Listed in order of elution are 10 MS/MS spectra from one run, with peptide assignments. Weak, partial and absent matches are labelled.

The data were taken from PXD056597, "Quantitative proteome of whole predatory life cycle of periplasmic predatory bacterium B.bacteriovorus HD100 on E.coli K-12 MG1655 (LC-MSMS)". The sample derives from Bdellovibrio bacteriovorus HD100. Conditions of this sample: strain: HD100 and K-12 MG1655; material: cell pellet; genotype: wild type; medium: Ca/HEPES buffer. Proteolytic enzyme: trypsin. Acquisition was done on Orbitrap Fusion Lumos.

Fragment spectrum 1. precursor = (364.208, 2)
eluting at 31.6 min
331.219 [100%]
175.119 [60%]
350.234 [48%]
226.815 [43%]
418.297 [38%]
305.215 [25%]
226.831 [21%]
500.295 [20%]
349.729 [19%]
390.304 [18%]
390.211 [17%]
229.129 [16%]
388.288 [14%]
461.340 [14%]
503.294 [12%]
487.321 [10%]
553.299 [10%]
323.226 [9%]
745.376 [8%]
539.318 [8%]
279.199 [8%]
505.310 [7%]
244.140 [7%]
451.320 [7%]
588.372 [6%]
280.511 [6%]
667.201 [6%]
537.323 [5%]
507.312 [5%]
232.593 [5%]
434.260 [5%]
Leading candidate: unassigned

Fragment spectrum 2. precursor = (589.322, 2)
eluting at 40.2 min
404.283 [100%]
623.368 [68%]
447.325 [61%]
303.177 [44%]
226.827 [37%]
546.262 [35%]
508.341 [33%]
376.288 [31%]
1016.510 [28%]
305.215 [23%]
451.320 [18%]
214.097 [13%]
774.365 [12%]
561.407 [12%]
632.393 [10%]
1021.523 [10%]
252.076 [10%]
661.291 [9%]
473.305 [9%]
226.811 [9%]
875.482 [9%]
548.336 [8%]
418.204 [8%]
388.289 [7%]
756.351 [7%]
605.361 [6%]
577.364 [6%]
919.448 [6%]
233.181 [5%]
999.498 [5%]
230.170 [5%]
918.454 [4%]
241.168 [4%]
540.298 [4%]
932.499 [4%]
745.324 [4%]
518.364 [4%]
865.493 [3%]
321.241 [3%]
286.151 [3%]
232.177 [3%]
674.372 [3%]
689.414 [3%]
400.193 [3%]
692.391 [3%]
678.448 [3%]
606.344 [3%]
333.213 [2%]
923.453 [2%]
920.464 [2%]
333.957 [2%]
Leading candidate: unassigned
A peptide near this m/z would explain some peaks: [TMTpro]-VIDGADGAR/2 at m/z 589.33, with y3 303.177, y4 418.204, y6 546.262, b3 632.393, y7 661.291, b4 689.414, b6 875.482, b7 932.499

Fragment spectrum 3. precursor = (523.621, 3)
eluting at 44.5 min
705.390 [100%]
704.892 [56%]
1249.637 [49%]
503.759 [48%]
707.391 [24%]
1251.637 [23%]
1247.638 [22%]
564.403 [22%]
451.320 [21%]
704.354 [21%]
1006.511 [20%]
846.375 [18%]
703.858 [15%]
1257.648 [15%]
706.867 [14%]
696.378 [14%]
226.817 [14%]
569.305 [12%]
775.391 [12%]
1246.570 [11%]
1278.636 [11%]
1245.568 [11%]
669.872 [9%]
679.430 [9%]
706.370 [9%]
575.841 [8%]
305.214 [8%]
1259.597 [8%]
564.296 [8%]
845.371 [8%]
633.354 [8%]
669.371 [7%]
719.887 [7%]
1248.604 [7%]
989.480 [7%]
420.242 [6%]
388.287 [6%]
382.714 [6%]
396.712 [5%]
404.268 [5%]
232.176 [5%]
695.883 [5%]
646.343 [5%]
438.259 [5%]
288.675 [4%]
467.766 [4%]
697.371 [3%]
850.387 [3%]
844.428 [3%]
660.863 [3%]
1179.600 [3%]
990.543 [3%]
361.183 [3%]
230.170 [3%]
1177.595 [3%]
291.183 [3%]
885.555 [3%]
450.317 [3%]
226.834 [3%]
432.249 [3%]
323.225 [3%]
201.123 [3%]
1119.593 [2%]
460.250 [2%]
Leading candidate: no peptide assigned

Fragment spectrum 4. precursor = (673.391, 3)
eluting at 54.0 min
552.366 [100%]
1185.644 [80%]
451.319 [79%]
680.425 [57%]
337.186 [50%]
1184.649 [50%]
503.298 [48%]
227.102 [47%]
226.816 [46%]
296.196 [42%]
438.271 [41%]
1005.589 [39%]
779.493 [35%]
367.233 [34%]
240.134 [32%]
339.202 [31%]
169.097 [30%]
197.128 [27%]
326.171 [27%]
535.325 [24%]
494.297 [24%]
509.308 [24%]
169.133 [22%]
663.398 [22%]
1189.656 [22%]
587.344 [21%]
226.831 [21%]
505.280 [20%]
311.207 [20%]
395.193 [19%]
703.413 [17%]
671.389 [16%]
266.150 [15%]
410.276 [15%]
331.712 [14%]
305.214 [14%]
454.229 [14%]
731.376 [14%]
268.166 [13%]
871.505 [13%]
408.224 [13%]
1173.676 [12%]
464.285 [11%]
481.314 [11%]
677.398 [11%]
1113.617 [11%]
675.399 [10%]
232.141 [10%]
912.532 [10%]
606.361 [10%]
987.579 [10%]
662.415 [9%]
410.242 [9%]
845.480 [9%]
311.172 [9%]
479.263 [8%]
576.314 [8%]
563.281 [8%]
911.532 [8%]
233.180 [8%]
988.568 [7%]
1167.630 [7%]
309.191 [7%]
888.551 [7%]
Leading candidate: no reliable match

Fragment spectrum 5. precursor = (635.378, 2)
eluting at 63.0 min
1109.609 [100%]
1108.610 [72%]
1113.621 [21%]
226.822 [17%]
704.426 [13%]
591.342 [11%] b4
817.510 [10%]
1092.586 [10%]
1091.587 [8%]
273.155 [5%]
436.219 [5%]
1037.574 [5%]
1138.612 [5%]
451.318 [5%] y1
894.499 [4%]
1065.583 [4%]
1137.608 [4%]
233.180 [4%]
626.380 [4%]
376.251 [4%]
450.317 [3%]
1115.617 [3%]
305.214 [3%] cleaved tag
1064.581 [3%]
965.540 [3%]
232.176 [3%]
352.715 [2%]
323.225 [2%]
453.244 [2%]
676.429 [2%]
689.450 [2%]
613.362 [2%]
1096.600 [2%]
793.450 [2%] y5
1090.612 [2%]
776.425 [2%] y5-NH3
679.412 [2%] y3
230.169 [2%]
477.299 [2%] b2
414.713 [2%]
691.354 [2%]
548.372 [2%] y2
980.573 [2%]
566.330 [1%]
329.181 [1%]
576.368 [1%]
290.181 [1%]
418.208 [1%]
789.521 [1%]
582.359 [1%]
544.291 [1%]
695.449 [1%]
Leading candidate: [TMTpro]-TAGGMPK[TMTpro]
Chance of being right: 45%
Alternatives: [TMTpro]-ATGGMPK[TMTpro], probability 5%

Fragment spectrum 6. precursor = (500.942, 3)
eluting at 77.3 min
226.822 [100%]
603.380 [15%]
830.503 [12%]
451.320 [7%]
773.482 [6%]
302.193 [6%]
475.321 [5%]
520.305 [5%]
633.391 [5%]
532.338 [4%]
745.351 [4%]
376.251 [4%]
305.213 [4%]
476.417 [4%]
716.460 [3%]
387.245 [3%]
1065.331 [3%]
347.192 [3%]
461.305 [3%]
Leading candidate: unknown

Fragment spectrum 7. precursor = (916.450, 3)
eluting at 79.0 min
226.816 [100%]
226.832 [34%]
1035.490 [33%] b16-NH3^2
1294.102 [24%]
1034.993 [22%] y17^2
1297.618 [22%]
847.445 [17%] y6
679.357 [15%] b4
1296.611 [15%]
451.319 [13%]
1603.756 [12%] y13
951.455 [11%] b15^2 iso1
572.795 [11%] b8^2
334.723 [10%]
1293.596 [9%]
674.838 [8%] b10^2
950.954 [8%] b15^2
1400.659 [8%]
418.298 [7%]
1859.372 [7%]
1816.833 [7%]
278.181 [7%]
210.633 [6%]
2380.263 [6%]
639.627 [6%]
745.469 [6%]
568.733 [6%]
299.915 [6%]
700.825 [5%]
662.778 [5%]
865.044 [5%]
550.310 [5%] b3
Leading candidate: [TMTpro]-GSTEPRPDGFPPNEDWIEFPR
Chance of being right: 90%
Monoisotopic mass: 2746.3312 Da | Stretches of unproven order: G1-T3, P5-D8, G9-F10, P11-D15, W16-R21

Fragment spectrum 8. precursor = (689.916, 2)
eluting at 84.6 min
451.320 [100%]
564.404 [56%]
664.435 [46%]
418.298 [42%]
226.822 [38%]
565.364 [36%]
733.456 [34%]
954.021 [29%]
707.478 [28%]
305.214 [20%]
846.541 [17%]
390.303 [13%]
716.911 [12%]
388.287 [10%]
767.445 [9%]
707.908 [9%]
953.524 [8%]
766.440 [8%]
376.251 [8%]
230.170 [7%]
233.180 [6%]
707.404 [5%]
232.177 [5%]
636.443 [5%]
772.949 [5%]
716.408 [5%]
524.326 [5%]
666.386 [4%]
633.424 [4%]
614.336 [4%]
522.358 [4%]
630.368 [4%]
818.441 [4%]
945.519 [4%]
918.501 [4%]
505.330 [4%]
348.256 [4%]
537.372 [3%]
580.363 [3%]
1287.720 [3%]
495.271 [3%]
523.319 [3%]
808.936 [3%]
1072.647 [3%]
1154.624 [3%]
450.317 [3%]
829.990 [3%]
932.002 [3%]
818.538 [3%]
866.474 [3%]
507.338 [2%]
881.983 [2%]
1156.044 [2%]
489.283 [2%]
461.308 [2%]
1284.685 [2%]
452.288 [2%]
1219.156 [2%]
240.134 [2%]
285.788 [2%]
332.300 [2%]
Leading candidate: unassigned

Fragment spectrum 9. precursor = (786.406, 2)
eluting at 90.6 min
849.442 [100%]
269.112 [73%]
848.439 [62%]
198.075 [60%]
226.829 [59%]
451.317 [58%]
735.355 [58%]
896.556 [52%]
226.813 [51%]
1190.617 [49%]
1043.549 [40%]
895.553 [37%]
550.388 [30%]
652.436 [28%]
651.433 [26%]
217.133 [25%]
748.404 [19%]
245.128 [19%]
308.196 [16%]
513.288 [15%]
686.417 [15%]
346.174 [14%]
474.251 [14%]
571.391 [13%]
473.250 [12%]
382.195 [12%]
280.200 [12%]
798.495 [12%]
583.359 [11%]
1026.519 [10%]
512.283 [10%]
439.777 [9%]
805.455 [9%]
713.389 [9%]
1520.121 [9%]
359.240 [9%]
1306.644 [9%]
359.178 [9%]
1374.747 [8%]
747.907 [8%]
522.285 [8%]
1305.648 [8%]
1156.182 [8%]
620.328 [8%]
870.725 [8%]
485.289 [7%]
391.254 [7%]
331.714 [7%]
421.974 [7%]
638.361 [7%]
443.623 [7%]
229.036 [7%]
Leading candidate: no reliable match
A peptide near this m/z would explain some peaks: [TMTpro]-NNSDLPPLFGVPFTVK[TMTpro]/3 at m/z 785.12, with y1 451.317, y2 550.388, b3 620.328, y3 651.433, b4 735.355, b5 848.439, y5 895.553

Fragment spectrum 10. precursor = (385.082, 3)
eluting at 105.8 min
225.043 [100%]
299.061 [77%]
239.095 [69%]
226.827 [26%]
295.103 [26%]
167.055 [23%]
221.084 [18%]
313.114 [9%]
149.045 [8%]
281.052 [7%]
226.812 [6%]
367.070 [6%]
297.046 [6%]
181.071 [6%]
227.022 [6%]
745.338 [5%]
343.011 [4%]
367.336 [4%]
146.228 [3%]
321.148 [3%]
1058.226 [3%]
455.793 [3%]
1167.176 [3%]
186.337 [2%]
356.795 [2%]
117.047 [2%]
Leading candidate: unassigned